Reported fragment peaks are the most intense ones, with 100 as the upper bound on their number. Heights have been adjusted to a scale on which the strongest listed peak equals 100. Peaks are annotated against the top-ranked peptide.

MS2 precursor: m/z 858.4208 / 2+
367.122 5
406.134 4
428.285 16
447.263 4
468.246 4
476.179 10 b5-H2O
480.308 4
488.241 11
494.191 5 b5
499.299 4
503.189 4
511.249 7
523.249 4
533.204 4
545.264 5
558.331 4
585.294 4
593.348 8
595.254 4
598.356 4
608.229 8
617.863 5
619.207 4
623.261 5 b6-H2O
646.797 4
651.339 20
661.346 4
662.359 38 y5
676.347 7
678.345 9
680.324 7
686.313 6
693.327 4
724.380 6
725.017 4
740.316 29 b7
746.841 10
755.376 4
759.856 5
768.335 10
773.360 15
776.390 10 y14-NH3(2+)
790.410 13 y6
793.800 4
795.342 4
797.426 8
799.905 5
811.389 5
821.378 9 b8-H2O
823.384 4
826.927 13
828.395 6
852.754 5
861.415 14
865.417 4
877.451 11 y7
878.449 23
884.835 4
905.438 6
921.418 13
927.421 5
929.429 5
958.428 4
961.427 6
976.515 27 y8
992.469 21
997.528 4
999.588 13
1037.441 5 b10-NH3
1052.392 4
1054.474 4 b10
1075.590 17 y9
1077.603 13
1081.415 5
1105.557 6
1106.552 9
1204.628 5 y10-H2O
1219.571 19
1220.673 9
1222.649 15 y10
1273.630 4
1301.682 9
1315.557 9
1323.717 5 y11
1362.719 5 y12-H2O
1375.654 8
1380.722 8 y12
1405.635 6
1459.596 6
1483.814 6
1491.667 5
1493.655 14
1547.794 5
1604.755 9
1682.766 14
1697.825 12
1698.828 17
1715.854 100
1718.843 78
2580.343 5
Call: M[Oxidation]STGTFVVSQPLNYR (very high, 99%)
Mods: oxidation on M1
Intensity explained: 22%
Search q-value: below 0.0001
Taxon: Homo sapiens
Likely co-fragmented peptide: VANEPVLAFTQGSPER/2 at m/z 857.94, with 488.24: y4; 511.25: b5; 545.26: y5; 992.47: y9; 1105.56: y10; 1301.68: y12

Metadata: Sample source (organism): Homo sapiens. Sample details: material: esophageal biopsy. The digestion used trypsin. Instrument: timsTOF Pro 2.